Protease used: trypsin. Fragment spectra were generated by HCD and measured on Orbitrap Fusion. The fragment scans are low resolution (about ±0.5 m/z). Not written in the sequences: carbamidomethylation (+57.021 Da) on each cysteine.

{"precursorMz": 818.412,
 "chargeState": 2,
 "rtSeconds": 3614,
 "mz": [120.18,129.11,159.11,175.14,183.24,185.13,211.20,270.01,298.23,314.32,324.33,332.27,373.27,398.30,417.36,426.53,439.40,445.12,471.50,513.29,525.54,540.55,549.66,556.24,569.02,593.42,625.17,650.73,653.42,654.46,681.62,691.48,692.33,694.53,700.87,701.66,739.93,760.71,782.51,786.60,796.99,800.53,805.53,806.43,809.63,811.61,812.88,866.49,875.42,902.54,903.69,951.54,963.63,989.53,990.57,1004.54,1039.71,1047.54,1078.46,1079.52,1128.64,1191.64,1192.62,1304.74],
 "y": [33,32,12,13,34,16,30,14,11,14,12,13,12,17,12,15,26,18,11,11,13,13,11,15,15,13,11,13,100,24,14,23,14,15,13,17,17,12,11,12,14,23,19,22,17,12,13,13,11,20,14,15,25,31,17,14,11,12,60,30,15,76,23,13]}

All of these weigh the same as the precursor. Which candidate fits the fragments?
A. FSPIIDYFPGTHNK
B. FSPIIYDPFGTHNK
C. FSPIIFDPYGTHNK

FSPIIDYFPGTHNK, option A. A count of matched b and y ions gives 11 for A, 9 for B and 8 for C.

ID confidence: 99%
Annotated peaks:
398.30: y3
556.24: y5
653.42: y6
800.53: y7
963.63: y8
1078.46: y9
1191.64: y10
1304.74: y11
701.66: y12++
332.27: b3
445.12: b4
129.11: y1-H2O
782.51: y7-H2O
314.32: b3-H2O
417.36: a4
809.63: prec-H2O++
654.46: y6 isotope
1079.52: y9 isotope
1192.62: y10 isotope